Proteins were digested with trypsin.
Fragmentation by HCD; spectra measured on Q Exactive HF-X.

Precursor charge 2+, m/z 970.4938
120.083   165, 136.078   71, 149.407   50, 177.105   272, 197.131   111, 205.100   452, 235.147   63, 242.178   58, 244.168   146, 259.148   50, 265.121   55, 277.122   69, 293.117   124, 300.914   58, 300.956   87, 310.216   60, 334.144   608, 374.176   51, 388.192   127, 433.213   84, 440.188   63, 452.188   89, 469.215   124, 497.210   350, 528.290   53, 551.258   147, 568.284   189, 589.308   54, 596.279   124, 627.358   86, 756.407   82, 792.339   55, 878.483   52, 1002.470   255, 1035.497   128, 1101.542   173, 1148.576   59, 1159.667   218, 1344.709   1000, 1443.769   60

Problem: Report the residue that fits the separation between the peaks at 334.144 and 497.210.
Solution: The gap is 163.066, which matches tyrosine (Y), residue mass 163.063.

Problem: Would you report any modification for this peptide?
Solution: No.

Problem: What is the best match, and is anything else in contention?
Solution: GFEYVPVISMVEMDVPK 99%

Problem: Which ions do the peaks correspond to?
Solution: y12 (1344.709), b3 (334.144), b2 (205.100), b4 (497.210), a2 (177.105), a5 (568.284), F immonium (120.083), y2 (244.168), y9 (1035.497), a4 (469.215), internal EY (293.117), b5 (596.279), internal VP (197.131), internal PVISMV (627.358), Y immonium (136.078), internal FE (277.122), internal FEY (440.188), internal PVI (310.216), y13 (1443.769), y10 (1148.576), internal EY-28 (265.121), y5 (589.308), internal PVISM (528.290)

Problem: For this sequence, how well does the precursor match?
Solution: The m/z should be 970.4808 in theory, so the error is +13.4 ppm.

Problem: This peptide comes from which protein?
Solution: chorismate mutase (aroH, A0A291BZZ2, Brochothrix thermosphacta), residues 67 to 83.